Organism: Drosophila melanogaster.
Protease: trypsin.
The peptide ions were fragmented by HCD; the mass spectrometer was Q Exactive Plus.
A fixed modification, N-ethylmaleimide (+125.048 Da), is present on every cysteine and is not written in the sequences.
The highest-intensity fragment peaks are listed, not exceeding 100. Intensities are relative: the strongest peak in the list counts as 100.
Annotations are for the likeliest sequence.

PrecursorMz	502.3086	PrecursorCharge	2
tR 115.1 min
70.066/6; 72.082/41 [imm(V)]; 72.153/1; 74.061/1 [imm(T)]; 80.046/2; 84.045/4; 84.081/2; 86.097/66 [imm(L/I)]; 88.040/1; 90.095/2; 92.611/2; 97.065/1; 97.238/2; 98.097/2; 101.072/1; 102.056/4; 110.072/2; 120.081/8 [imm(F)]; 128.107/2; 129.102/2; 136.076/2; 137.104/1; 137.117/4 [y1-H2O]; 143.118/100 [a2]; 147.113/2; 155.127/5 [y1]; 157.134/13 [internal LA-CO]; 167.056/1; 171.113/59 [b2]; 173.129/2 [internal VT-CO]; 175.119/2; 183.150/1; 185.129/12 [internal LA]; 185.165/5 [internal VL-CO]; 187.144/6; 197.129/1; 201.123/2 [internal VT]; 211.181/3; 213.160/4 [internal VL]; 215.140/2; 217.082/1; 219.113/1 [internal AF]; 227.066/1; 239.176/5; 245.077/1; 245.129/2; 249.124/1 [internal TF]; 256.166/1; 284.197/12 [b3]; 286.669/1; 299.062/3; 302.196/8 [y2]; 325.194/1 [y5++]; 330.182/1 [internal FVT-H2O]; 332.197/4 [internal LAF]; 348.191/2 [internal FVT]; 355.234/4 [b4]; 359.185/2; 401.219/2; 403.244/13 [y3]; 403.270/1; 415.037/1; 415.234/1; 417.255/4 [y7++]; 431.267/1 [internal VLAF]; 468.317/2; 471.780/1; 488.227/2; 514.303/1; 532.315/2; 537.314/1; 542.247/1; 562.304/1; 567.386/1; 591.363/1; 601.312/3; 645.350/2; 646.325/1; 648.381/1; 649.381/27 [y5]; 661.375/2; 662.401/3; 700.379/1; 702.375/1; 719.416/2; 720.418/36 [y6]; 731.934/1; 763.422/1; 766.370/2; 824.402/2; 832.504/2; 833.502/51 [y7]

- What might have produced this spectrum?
  AVLAFVTFK[Label:13C(6)15N(2)] 98%

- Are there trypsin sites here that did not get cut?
  None present.